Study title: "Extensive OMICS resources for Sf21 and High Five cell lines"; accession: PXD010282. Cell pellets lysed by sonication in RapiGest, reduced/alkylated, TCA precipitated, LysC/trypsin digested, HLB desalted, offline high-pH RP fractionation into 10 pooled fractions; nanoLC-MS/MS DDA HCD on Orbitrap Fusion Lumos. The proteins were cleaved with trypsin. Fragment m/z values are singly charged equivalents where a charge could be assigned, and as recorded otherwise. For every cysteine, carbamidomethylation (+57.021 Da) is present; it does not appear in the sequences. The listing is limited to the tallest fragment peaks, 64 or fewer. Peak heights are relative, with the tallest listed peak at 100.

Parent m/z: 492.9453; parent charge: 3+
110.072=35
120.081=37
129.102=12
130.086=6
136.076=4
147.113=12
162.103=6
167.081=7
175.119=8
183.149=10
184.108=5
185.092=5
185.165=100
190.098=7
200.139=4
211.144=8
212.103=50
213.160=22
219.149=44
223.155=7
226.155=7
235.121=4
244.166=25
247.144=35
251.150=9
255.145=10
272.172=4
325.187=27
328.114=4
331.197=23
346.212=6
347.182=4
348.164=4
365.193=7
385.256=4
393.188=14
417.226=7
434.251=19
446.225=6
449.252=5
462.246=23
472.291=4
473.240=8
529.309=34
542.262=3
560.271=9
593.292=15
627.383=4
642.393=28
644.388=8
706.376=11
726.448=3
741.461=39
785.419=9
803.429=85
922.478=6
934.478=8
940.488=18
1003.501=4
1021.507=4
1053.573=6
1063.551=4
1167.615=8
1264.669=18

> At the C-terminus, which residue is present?
Lysine (K).

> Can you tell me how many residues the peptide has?
It has 13 residues.

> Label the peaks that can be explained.
185.165 [a2], 803.429 [y7], 212.103 [internal-PN], 120.081 [F immonium], 110.072 [H immonium], 325.187 [internal-LPN], 244.166 [y2], 331.197 [y3], 462.246 [internal-PNLH], 213.160 [b2], 940.488 [y8], 1264.669 [y11], 593.292 [y5], 129.102 [y1-H2O], 147.113 [y1], 706.376 [y6], 183.149 [internal-LP-CO], 785.419 [y7-H2O], 560.271 [internal-PLFDS], 251.150 [internal-LH], 211.144 [internal-LP], 473.240 [internal-PLFD], 1167.615 [y10], 365.193 [internal-NLH], 167.081 [internal-SP-H2O], 226.155 [y2-H2O], 223.155 [internal-LH-CO], 922.478 [y8-H2O], 446.225 [y4], 130.086 [y1-NH3], 1053.573 [y9], 184.108 [internal-PN-CO], 185.092 [internal-SP], 235.121 [internal-HP]

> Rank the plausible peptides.
VLPNLHPLFDSPK
Probability: 99%

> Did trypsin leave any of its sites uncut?
Missed cleavages: none.